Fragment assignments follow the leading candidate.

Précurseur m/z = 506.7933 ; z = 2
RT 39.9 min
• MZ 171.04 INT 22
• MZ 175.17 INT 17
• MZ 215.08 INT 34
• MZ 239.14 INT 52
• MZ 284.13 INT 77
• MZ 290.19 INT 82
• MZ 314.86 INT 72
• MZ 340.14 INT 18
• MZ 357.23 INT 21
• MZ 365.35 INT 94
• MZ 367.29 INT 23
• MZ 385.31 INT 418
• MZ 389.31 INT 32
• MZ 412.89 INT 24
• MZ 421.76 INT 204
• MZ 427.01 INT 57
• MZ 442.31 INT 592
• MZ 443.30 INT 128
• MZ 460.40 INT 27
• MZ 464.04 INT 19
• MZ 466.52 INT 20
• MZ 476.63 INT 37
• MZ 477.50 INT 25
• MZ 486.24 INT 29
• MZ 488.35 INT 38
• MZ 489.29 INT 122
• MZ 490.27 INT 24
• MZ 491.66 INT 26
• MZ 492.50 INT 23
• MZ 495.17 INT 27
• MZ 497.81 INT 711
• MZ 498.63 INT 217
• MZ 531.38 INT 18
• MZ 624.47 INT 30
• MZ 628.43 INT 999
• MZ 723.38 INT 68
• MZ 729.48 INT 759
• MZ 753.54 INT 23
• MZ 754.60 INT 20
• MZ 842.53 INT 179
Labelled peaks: {"y1 +R": 175.17, "y2 +D": 290.19, "y3 +V": 389.31, "y4 +A": 460.40, "y5 +A": 531.38, "y6 +P": 628.43, "y6(2+)": 314.86, "y7 +T": 729.48, "y7(2+)": 365.35, "y8 +I": 842.53, "y8(2+)": 421.76, "b2 +GL": 171.04, "b3 +I": 284.13, "b4 +T": 385.31, "b7 +PAA": 624.47, "b8 +V": 723.38, "y4-H2O": 442.31, "b4-H2O": 367.29, "a4": 357.23, "p-H2O(2+)": 497.81}
Potential peptides:
1. GLITPAAVDR (confidence 0.99)
Elemental formula: C44H77N13O14 | Mass error: +0.7 ppm | Explained intensity: 82% | Bonds covered: 8 of 9 | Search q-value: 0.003 | Order not shown by the fragments: G1-L2

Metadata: Experimental condition: organism: Lentimonas sp; material: cells; extract: soluble proteins, in-gel tryptic digest. Digestion enzyme: trypsin. Note that the data were acquired on LTQ Orbitrap with CID fragmentation. Fragment m/z values are accurate only to about 0.5.